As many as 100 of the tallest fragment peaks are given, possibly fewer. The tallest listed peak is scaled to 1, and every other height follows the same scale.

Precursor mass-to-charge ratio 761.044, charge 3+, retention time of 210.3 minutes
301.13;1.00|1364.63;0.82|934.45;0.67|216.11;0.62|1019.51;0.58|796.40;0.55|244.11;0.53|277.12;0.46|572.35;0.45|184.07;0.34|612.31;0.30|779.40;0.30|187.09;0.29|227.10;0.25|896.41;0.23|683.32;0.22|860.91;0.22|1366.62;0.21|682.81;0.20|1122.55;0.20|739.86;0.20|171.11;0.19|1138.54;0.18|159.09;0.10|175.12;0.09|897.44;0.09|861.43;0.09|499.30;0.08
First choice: GWGLFEIQDIDLDKGTC(+57.02)SVK
P(correct): 90%
Matched intensity: 59% | Neutral mass: 2280.110 Da | Residues whose order the peaks leave open: G1-W2, Q8-I10, D11-D13, K14-K20
Ion assignments: 779.40: y7; 1122.55: y10; 739.86: y13 2+; 796.40: y14 2+; 860.91: y15 2+; 934.45: y16 2+; 1019.51: y18 2+; 244.11: b2; 301.13: b3; 216.11: a2; 171.11: int. GL; 277.12: int. FE; 159.09: imm W

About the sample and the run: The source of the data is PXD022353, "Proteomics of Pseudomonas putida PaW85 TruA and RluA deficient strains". Taxonomy: Pseudomonas putida KT2440. Sample conditions: strain: PaW85 (KT2440 isogenic); material: whole cells; genotype: rluA deletion; medium: M9 glucose + casamino acids; time: mid-log phase. Proteins were proteolysed with trypsin. Mass spectrometer used: LTQ Orbitrap XL.